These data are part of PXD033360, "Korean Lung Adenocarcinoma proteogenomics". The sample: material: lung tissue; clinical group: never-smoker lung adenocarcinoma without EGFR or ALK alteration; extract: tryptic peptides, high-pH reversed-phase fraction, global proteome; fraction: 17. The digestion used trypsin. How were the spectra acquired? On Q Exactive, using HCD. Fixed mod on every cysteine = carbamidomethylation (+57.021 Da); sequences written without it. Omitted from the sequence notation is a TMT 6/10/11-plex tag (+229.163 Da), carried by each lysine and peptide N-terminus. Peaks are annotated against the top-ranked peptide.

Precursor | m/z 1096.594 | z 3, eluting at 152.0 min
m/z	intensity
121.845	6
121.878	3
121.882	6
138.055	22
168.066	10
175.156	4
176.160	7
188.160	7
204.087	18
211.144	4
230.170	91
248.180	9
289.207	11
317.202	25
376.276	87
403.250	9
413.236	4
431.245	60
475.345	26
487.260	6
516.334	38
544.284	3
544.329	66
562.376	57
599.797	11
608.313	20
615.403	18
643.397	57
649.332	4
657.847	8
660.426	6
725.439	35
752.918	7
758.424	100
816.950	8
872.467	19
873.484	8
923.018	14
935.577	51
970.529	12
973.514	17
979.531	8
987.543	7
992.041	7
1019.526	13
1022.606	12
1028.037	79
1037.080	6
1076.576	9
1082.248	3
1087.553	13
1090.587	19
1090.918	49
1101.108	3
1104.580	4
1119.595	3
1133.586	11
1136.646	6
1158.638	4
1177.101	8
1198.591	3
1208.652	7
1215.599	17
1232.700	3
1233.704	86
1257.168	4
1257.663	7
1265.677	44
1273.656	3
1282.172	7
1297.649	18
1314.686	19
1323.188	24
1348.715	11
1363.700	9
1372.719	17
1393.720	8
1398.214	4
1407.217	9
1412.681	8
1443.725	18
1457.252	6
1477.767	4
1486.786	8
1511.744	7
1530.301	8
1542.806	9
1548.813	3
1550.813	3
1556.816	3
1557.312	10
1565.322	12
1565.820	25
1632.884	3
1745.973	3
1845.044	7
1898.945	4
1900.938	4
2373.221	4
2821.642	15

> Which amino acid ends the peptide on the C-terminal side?
Lysine, symbol K.

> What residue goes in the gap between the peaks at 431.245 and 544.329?
Here the gap is 113.084, a match for leucine or isoleucine (L/I) with its residue mass of 113.084.

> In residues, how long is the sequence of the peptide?
25 residues in total.

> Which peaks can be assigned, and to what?
ion	m/z
y1 +K	376.28
y2 +V	475.35
y3 +S	562.38
y4 +Y	725.44
y6 +PL	935.58
y7 +S	1022.61
y8 +N	1136.65
y9 +P	1233.70
y11²⁺ +RD	752.92
y12 +Q	1632.88
y12²⁺	816.95
y13 +L	1745.97
y13²⁺	873.48
y14 +V	1845.04
y14²⁺	923.02
y15²⁺ +E	987.54
y16²⁺ +V	1037.08
y17²⁺ +Q	1101.11
y19²⁺ +TN	1208.65
y20²⁺ +N	1265.68
y21²⁺ +D	1323.19
y22²⁺ +V	1372.72
b1 +S	317.20
b2 +N	431.25
b3 +L	544.33
b4 +V	643.40
b5 +D	758.42
b6 +N	872.47
b7 +T	973.51
b8 +N	1087.55
b10 +QV	1314.69
b11 +E	1443.73
b12 +V	1542.81
b15²⁺ +LQR	970.53
b16²⁺ +D	1028.04
b18²⁺ +PN	1133.59
b19²⁺ +S	1177.10
b21²⁺ +PL	1282.17
b22²⁺ +Y	1363.70
b23²⁺ +S	1407.22
y20-NH3²⁺	1257.17
y24-NH3²⁺	1477.77
b2-H2O	413.24
b9-NH3	1198.59
b10-NH3	1297.65
b16-NH3²⁺	1019.53
b21-NH3²⁺	1273.66
b23-H2O²⁺	1398.21
a1	289.21
a2	403.25
a3	516.33
a4	615.40
prec-H2O³⁺	1090.59
prec-NH3³⁺	1090.92
PL internal	211.14
cleaved tag	230.17
y20-NH3²⁺ M+1	1257.66

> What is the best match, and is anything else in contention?
SNLVDNTNQVEVLQRDPNSPLYSVK
Probability: 99%
Alternative assignments: none

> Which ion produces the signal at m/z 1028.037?
The identity of the m/z 1028.037 peak is b16²⁺: the first 16 residues (SNLVDNTNQVEVLQRD), charge 2+.